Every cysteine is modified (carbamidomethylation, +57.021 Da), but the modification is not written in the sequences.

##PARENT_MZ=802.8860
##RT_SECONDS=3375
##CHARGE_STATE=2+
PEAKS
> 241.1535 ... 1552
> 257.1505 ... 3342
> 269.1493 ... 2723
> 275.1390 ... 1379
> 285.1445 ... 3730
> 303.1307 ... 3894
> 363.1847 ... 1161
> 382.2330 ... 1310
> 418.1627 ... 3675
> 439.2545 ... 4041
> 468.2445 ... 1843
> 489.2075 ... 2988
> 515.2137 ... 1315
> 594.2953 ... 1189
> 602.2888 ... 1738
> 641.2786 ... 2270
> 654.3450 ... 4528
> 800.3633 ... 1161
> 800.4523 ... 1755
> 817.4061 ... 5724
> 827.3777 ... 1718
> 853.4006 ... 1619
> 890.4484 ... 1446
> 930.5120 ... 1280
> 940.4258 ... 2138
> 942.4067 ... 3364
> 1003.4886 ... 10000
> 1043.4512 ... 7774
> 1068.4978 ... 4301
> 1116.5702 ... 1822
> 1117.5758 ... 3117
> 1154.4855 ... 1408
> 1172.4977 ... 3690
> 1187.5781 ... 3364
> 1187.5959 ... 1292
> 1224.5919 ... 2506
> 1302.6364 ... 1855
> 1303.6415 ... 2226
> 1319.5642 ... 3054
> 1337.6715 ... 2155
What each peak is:
- y4, 468.2445
- y6, 654.3450
- y7, 817.4061
- y8, 1003.4886
- y9, 1116.5702
- y10, 1302.6364
- b3, 303.1307
- b4, 489.2075
- b5, 602.2888
- y10 isotope, 1303.6415
Call: SSQWLWYSVYASK (confidence 90%)
PTMs: none; Theoretical neutral mass: 1603.7671 Da; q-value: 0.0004; Neutral mass: 1603.757 Da; Termini: one end was not made by the enzyme; Stretches of unproven order: S1-Q3, S8-V9, Y10-K13

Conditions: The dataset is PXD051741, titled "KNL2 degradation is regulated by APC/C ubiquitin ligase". Sample species: Arabidopsis thaliana. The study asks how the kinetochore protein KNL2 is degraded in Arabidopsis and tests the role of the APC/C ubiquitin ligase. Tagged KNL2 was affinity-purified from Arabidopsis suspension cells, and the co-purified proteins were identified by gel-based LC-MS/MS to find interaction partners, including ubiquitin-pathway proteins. Experimental condition: extract: IgG bead affinity purification, in-gel tryptic digest. Digestion: trypsin. Measurements were performed with maXis as the instrument.